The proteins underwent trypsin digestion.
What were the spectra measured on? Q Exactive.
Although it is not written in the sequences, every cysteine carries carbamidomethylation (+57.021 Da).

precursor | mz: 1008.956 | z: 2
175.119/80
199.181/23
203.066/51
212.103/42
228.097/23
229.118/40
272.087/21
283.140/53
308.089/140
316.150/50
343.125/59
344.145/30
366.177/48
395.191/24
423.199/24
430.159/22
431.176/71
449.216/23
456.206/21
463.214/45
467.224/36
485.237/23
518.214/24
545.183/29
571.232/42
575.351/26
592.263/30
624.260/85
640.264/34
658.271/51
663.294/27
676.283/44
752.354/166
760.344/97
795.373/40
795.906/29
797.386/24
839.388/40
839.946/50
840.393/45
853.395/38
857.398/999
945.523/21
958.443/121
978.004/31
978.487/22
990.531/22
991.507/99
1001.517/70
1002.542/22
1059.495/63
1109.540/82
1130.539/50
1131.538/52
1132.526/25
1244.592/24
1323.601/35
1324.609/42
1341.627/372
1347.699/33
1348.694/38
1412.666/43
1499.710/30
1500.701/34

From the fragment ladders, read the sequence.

Neutral precursor mass: 2015.897 Da, from m/z 1008.956 at charge 2+.

Reading from the C-terminal end, the y series starts at water plus a proton (19.018):
y(n) 463.214: +444.196 = a gap (residues unknown)
y(n) 592.263: +129.049 = E
y(n) 663.294: +71.031 = A
y(n) 760.344: +97.050 = P
y(n) 857.398: +97.054 = P
y(n) 958.443: +101.045 = T
y(n) 1059.495: +101.052 = T
y(n) 1130.539: +71.044 = A
y(n) 1341.627: +211.088 = a gap consistent with N + P
y(n) 1412.666: +71.039 = A
y(n) 1499.710: +87.044 = S
From the last y ion to the intact peptide (MH+): 517.19 = a gap (residues unknown)

Reading from the N-terminal end, the b series starts at a proton (1.007):
b2 203.066: +202.059 = a gap consistent with A + M, or D + S
b3 316.150: +113.084 = L/I
b4 431.176: +115.026 = D
b5 518.214: +87.038 = S
b7 676.283: +158.069 = a gap consistent with A + S, or G + T

These singly charged ions give only part of the sequence: <202.059>LDSSA<211.088>ATTPPAE<444.196>. I and L are not distinguished.

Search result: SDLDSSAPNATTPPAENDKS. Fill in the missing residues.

SD weighs 202.059, for the gap of 202.059.
PN weighs 211.096, for the gap of 211.088.
NDKS weighs 444.197, for the gap of 444.196.
Its calculated mass is 2015.892 Da, and the precursor gives 2015.897.

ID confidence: very high, 99%
Peaks accounted for: b(2) (203.066) | int. PN (212.103) | int. DL (229.118) | int. APN (283.140) | b(3) (316.150) | int. DLD (344.145) | int. PPAE (395.191) | int. AEND (430.159) | b(4) (431.176) | y(4) (463.214) | int. PNATT (485.237) | b(5) (518.214) | y(5) (592.263) | int. PPAEND (624.260) | b(7)-H2O (658.271) | y(6) (663.294) | b(7) (676.283) | y(7) (760.344) | y(8)-H2O (839.388) | y(8) (857.398) | y(9) (958.443) | y(10) (1059.495) | y(11) (1130.539) | y(11) M+1 (1131.538) | y(13)-NH3 (1324.609) | y(13) (1341.627) | y(14) (1412.666) | y(15) (1499.710) | y(15) M+1 (1500.701)